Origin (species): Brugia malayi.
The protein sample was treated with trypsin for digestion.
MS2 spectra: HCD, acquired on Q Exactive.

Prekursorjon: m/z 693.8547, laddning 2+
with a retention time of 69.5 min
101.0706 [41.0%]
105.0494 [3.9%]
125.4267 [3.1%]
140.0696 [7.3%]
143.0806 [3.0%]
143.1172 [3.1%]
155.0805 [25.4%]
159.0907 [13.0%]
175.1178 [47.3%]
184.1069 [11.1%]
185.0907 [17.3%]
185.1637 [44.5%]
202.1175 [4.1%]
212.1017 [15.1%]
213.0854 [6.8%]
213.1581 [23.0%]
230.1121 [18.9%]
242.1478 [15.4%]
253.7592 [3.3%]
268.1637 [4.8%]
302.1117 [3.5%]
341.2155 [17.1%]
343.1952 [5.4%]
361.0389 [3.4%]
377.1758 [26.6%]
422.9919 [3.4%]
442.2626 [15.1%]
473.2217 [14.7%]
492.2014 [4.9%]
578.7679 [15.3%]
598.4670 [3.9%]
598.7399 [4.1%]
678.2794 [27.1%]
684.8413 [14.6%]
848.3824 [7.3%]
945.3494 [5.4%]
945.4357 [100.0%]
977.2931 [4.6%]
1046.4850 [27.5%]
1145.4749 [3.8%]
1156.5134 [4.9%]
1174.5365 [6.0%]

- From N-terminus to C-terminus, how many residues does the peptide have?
  It has 12 residues.

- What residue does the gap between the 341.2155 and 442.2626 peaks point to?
  Gap: 101.0471 | Match: threonine (T) | Residue mass: 101.0477

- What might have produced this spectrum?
  VLQTPGLWDSDR
Reliability: 99%

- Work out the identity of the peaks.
  945.4357	y8
175.1178	y1
185.1637	a2
101.0706	Imm-Q
1046.4850	y9
678.2794	y5
377.1758	y3
155.0805	int PG
213.1581	b2
230.1121	int QT
341.2155	b3
242.1478	int LQ
578.7679	y10-H2O²⁺
212.1017	int QT-H2O
442.2626	b4
473.2217	y8²⁺
684.8413	precursor-H2O²⁺
159.0907	Imm-W
848.3824	y7
1174.5365	y10
343.1952	int LQT
492.2014	y4
268.1637	int PGL
202.1175	int QT-CO
302.1117	int WD

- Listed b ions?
  b2, b3 and b4.

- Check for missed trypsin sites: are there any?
  Count: 0.

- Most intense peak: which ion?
  Peak m/z 945.4357 -> y8: the last 8 residues (PGLWDSDR), charge 1+.

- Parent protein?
  small monomeric GTPase (Bma-rab-18, A0A1I9G785), residues 171 to 182.